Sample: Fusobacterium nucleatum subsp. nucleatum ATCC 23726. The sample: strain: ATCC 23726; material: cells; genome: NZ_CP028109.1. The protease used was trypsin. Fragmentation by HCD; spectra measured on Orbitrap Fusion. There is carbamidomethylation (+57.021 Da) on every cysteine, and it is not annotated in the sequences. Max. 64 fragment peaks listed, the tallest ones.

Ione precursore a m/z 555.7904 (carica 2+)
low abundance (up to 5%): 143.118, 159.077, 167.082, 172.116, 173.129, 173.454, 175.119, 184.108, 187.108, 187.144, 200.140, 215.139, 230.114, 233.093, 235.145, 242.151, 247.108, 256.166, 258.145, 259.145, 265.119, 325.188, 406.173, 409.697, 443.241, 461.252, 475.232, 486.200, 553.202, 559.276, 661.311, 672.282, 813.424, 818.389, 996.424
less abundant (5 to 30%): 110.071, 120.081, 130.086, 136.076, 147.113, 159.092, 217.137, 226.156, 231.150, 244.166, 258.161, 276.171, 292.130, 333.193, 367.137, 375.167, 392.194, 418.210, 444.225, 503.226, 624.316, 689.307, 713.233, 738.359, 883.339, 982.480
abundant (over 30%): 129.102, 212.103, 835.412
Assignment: KFPNYQWK (prob. 0.99)
Monoisotopic mass: 1109.5658 Da
Mass error: +0.4 ppm
Explained intensity: 60%
Bonds covered: 7 of 7
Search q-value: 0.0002
Organism: Fusobacterium nucleatum
Precursor neutral mass: 1109.566 Da
Assigned peaks:
mz,ion
147.11,y1
333.19,y2
461.25,y3
624.32,y4
738.36,y5
835.41,y6
418.21,y6 2+
982.48,y7
276.17,b2
129.10,y1-H2O
130.09,y1-NH3
443.24,y3-H2O
444.23,y3-NH3
818.39,y6-NH3
409.70,y6-NH3 2+
258.16,b2-H2O
259.15,b2-NH3
375.17,int. PNY
406.17,int. NYQ
503.23,int. PNYQ
689.31,int. PNYQW
120.08,immonium F
136.08,immonium Y
159.09,immonium W